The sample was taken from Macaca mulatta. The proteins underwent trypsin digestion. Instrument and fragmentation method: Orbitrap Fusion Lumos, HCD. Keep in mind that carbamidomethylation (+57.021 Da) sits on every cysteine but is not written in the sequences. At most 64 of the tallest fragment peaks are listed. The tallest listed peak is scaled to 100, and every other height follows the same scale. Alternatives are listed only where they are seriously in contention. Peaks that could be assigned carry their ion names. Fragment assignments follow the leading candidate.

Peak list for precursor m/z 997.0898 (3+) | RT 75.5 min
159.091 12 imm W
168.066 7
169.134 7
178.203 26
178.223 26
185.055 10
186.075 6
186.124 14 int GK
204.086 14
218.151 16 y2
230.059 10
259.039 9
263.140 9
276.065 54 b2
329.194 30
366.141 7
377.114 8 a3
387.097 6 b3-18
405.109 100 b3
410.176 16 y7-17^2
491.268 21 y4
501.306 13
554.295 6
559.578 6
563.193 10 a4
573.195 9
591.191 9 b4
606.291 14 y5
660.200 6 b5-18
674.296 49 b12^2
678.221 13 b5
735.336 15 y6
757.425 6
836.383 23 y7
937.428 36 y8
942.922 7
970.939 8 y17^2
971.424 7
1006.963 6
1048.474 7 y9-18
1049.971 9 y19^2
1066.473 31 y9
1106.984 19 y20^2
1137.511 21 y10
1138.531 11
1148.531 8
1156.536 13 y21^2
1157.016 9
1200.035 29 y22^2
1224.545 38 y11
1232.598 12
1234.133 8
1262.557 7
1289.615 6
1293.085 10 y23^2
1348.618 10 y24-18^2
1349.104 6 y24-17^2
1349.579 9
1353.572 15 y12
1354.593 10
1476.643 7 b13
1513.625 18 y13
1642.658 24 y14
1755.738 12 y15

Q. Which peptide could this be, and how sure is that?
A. CDEWSVNSAGKIECESAETTEDCIAK
Certainty: secure